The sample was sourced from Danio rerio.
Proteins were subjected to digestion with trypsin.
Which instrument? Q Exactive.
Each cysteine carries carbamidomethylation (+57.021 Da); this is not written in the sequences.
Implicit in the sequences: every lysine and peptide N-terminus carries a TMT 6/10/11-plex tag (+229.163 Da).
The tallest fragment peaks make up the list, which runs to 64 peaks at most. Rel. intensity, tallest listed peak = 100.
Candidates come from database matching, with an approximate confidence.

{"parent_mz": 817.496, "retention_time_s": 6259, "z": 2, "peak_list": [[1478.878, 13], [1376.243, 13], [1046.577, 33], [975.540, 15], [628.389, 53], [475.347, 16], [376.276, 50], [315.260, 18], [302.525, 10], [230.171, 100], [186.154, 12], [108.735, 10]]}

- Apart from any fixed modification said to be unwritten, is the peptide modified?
  None to report.

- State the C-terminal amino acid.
  Lysine (K).

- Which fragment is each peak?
  - y1, 376.276
- y2, 475.347
- b4, 628.389
- b7, 975.540
- b8, 1046.577
- a1, 315.260
- cleaved tag, 230.171

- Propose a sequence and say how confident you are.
  IGIDEFAALVK - 99%

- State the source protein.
  Parvalbumin (pvalb4, Q6IMW7), residues 98 to 108.

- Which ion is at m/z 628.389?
  m/z 628.389 is due to b4, that is, the first 4 residues (IGID), charge 1+.